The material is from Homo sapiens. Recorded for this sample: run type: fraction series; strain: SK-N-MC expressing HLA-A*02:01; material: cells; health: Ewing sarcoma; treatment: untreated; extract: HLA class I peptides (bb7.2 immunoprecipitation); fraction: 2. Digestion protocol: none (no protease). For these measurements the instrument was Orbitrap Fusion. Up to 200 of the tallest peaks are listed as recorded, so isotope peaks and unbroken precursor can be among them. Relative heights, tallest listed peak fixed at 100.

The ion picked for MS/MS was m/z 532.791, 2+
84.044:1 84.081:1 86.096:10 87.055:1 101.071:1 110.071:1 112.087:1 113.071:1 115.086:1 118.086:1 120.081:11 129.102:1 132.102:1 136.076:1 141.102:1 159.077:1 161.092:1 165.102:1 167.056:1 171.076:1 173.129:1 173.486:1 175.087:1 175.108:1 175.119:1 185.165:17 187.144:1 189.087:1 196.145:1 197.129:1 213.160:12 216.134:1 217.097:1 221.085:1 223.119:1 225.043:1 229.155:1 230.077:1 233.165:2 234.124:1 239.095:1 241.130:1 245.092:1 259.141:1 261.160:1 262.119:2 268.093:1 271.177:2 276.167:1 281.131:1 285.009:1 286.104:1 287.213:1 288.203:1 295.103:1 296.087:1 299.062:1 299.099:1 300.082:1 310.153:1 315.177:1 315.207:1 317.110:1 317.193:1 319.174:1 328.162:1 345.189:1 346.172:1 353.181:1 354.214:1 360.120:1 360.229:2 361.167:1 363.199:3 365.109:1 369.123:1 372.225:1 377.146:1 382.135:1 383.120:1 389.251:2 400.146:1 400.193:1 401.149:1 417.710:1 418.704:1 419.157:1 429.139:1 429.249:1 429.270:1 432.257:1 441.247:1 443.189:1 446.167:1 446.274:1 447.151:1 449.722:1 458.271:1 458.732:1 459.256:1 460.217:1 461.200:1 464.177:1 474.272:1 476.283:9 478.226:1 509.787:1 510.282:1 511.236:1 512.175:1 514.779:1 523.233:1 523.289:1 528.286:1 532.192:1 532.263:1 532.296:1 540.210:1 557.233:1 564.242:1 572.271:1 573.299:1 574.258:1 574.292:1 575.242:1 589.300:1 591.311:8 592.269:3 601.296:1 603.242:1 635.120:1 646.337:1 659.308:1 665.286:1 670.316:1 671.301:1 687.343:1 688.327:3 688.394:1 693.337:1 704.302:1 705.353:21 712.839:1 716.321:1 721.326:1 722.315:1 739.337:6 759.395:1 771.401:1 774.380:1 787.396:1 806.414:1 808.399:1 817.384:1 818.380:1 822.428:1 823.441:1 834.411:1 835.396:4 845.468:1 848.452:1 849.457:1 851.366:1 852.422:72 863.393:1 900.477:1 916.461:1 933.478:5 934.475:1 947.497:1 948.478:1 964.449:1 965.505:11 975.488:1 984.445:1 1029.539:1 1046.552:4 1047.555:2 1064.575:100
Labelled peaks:
  132.102 y1
  288.203 y2
  389.251 y3
  476.283 y4
  591.311 y5
  705.353 y6
  353.181 y6++
  852.422 y7
  965.505 y8
  213.160 b2
  360.229 b3
  474.272 b4
  589.300 b5
  933.478 b8
  271.177 y2-NH3
  372.225 y3-NH3
  458.271 y4-H2O
  459.256 y4-NH3
  573.299 y5-H2O
  687.343 y6-H2O
  688.327 y6-NH3
  834.411 y7-H2O
  835.396 y7-NH3
  417.710 y7-H2O++
  947.497 y8-H2O
  948.478 y8-NH3
  572.271 b5-NH3
  659.308 b6-NH3
  916.461 b8-NH3
  458.732 b8-NH3++
  185.165 a2
  446.274 a4
  1064.575 precursor
  161.092 int(ST-CO)
  171.076 int(ST-H2O)
  189.087 int(ST)
  230.077 int(ND)
  233.165 int(LF-CO)
  234.124 int(FN-CO)
  261.160 int(LF)
  262.119 int(FN)
  299.099 int(NDS-H2O)
  317.110 int(NDS)
  345.189 int(STR)
  377.146 int(FND)
  460.217 int(DSTR)
  464.177 int(FNDS)
  86.096 imm L/I
  87.055 imm N
  112.087 imm R-NH3
  120.081 imm F
  934.475 b8 iso1
Leading candidate: VLFNDSTRL
Match confidence: 0.99
Modifications: none | Molecular formula: C47H77N13O15 | Calculated mass: 1063.5662 Da | Backbone bonds with an ion: 8 of 8 | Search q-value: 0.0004 | Source protein: Serine/threonine-protein kinase PLK1 (PLK1, P53350) | Residues: 434-442